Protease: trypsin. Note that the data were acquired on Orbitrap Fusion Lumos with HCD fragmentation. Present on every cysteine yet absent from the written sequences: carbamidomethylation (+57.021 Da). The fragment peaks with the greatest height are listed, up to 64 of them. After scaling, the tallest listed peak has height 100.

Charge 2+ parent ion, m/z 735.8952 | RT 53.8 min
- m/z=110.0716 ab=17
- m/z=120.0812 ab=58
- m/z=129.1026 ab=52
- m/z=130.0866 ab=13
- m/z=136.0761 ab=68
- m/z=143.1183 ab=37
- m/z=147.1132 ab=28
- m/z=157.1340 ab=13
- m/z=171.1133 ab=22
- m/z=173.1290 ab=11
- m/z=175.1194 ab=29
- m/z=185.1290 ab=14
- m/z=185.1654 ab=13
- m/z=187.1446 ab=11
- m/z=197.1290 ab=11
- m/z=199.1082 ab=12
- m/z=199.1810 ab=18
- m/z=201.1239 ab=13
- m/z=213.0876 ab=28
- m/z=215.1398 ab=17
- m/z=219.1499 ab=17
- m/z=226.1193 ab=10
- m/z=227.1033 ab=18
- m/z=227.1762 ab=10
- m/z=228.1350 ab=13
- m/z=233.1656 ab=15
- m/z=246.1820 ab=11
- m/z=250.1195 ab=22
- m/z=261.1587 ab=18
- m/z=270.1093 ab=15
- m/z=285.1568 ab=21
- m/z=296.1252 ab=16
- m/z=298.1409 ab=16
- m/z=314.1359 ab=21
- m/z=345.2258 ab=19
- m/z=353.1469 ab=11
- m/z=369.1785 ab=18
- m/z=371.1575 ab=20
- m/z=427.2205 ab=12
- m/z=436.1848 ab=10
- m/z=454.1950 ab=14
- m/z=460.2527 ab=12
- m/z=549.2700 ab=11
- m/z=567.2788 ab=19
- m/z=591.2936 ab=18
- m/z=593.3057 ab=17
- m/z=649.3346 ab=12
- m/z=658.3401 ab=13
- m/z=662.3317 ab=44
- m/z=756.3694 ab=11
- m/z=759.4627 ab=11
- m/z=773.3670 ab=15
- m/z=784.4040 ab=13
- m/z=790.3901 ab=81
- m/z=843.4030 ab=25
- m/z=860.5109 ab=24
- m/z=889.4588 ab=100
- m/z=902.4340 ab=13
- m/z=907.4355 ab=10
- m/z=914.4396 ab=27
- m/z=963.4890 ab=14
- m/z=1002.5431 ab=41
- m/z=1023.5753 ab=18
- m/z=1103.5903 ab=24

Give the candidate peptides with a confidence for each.
GLNYYTGTIIEVK
Confidence: 0.99

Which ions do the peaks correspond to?
136.08 is imm(Y); 129.10 is y1-H2O; 143.12 is a2; 147.11 is y1; 860.51 is y8; 171.11 is b2; 285.16 is b3; 1023.58 is y9; 130.09 is y1-NH3; 759.46 is y7; 246.18 is y2